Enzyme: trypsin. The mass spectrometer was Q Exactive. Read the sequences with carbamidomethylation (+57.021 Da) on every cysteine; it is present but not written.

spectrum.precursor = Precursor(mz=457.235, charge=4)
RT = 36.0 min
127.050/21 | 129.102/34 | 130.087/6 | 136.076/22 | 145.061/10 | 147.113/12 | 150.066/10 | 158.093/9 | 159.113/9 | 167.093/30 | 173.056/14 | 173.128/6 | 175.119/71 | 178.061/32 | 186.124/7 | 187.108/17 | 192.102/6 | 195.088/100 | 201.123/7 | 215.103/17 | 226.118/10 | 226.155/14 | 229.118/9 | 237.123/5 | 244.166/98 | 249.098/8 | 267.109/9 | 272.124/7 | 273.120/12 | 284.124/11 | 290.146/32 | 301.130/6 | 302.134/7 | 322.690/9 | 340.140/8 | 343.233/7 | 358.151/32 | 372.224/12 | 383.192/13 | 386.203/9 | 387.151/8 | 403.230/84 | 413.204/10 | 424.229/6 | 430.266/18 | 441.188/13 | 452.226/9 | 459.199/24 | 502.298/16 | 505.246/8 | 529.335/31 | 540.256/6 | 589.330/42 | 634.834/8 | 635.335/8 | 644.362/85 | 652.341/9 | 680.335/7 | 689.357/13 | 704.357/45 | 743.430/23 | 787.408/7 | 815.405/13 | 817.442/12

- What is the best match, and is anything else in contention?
  GHYTVGKEHIDSVLDR (very strong)

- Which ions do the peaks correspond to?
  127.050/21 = unknown | 129.102/34 = unknown | 130.087/6 = unknown | 136.076/22 = Y immonium | 145.061/10 = unknown | 147.113/12 = unknown | 150.066/10 = unknown | 158.093/9 = y1-17 | 159.113/9 = int. SV-28 | 167.093/30 = a2 | 173.056/14 = unknown | 173.128/6 = int. TV-28 | 175.119/71 = y1 | 178.061/32 = unknown | 186.124/7 = int. GK | 187.108/17 = int. SV | 192.102/6 = unknown | 195.088/100 = b2 | 201.123/7 = int. TV | 215.103/17 = unknown | 226.118/10 = unknown | 226.155/14 = unknown | 229.118/9 = int. ID | 237.123/5 = unknown | 244.166/98 = unknown | 249.098/8 = int. EH-18 | 267.109/9 = int. EH | 272.124/7 = unknown | 273.120/12 = y2-17 | 284.124/11 = int. DSV-18 | 290.146/32 = y2 | 301.130/6 = int. HY | 302.134/7 = int. DSV | 322.690/9 = unknown | 340.140/8 = b3-18 | 343.233/7 = unknown | 358.151/32 = b3 | 372.224/12 = unknown | 383.192/13 = unknown | 386.203/9 = y3-17 | 387.151/8 = unknown | 403.230/84 = y3 | 413.204/10 = b11^3 | 424.229/6 = unknown | 430.266/18 = unknown | 441.188/13 = b4-18 | 452.226/9 = int. GKEH | 459.199/24 = b4 | 502.298/16 = y4 | 505.246/8 = b9^2 | 529.335/31 = unknown | 540.256/6 = b5-18 | 589.330/42 = y5 | 634.834/8 = y11^2 | 635.335/8 = y11^2 M+1 | 644.362/85 = unknown | 652.341/9 = unknown | 680.335/7 = unknown | 689.357/13 = unknown | 704.357/45 = y6 | 743.430/23 = unknown | 787.408/7 = unknown | 815.405/13 = unknown | 817.442/12 = y7

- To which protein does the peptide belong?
  Tubulin alpha chain (LOC127378933, A0A8C4IV72), residues 111 to 126.

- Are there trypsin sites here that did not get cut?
  The chain stayed uncut after K7, which makes 1.